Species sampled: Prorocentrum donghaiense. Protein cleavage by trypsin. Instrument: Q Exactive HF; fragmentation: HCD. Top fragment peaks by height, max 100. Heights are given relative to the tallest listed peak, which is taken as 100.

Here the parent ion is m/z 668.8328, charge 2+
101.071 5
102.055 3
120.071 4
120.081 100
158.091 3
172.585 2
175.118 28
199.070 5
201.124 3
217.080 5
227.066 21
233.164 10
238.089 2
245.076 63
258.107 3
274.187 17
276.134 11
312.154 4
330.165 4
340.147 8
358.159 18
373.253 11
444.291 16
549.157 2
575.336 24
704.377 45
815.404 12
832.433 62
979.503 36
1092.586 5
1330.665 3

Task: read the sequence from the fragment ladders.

Neutral mass 1335.651 Da (precursor m/z 668.8328, 2+).

Reading from the C-terminal end, the y series starts at water plus a proton (19.018):
y1 175.118: +156.100 = R
y2 274.187: +99.069 = V
y3 373.253: +99.066 = V
y4 444.291: +71.038 = A
y5 575.336: +131.045 = M
y6 704.377: +129.041 = E
y7 832.433: +128.056 = Q
y8 979.503: +147.070 = F
y9 1092.586: +113.083 = L/I
Final y -> MH+: 244.07 = a gap that fits D + E, or M(+15.99) + P (order open)

b series from the N-terminal end, starting value H+ (1.007):
b2 245.076: +244.069 = a gap that fits D + E, or M(+15.99) + P (order open)
b3 358.159: +113.083 = L/I

Partial sequence: <gap 244.069>LFQEMAVVR. L is written for L/I.

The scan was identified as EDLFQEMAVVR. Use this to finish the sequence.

ED weighs 244.070, for the gap of 244.069.
Calculated mass 1335.649 Da; observed 1335.651 Da.

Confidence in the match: firm
Peak labels: 101.071 Imm-Q | 102.055 a1 | 120.081 Imm-F | 158.091 y1-NH3 | 175.118 y1 | 217.080 a2 | 227.066 b2-H2O | 245.076 b2 | 258.107 QE internal | 274.187 y2 | 276.134 FQ internal | 330.165 a3 | 340.147 b3-H2O | 358.159 b3 | 373.253 y3 | 444.291 y4 | 575.336 y5 | 704.377 y6 | 815.404 y7-NH3 | 832.433 y7 | 979.503 y8 | 1092.586 y9